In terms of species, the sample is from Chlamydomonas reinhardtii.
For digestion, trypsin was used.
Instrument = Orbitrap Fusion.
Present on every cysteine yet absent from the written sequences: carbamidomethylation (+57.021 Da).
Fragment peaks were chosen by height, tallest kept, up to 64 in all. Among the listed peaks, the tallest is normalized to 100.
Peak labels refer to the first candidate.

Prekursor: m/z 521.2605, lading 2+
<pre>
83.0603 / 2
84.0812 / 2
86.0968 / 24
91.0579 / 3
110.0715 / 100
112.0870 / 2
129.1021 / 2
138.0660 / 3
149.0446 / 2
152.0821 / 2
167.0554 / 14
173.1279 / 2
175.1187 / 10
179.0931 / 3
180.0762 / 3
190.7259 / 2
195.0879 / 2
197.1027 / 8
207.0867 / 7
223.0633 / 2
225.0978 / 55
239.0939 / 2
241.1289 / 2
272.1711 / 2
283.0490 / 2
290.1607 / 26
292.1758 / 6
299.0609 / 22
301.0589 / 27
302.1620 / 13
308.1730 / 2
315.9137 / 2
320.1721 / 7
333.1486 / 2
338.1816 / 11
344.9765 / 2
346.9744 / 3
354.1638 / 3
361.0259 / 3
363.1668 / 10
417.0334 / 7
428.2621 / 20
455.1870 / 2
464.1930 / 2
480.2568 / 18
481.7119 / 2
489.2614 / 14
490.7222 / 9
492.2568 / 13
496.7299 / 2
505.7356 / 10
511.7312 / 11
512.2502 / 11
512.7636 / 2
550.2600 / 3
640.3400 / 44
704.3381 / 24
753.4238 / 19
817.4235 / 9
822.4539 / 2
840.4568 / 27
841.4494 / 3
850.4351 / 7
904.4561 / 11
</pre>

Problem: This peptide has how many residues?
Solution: Residue count: 9.

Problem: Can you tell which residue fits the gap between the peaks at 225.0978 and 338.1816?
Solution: The distance between the peaks is 113.0838, which fits the residue mass of leucine or isoleucine (L/I), 113.0841.

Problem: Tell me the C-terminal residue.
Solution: Arginine, written R.

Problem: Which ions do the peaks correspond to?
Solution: immonium L/I (86.0968) | immonium H (110.0715) | immonium R-NH3 (112.0870) | y1 (175.1187) | a2 (197.1027) | b2-H2O (207.0867) | b2 (225.0978) | b3-H2O (320.1721) | b3 (338.1816) | y4-CH4SO (428.2621) | p-CH4SO(2+) (489.2614) | y4 (492.2568) | p-H2O(2+) (512.2502) | b5 (550.2600) | y6-CH4SO (640.3400) | y6 (704.3381) | y7-CH4SO (753.4238) | y7 (817.4235) | y8-CH4SO (840.4568) | y8 (904.4561)

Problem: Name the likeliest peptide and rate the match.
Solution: HSLPDGIM[Oxidation]R (high)

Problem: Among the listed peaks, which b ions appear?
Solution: b2, b3 and b5.

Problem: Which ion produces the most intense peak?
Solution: It is immonium H at m/z 110.0715: the immonium ion of histidine.